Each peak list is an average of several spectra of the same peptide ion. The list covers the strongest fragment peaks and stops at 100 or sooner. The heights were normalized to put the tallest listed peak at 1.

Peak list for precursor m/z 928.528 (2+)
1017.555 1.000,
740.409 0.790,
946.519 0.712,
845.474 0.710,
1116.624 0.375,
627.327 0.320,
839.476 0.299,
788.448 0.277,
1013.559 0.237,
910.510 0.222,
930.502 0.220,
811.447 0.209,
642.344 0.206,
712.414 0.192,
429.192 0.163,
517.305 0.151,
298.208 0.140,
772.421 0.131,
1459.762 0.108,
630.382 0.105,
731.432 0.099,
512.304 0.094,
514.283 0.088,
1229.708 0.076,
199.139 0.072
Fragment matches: [(199.139, "b2"), (298.208, "b3"), (429.192, "int. VVDD"), (512.304, "b5"), (517.305, "y5"), (627.327, "b6"), (630.382, "y6"), (712.414, "a7"), (731.432, "y7"), (740.409, "b7"), (788.448, "y8"), (839.476, "b8"), (845.474, "y9"), (910.510, "b9"), (946.519, "y10"), (1017.555, "y11"), (1116.624, "y12"), (1229.708, "y13"), (1459.762, "y15")]
Hits:
#1 VVVVDDLVATGGTLSAAIR - 99%
Calculated monoisotopic mass: 1855.0415 Da | Cleavages seen: 13 of 18 | Residues the ladder does not order: S15-R19

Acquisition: The origin of the sample is Zea mays. Fragmentation: CID.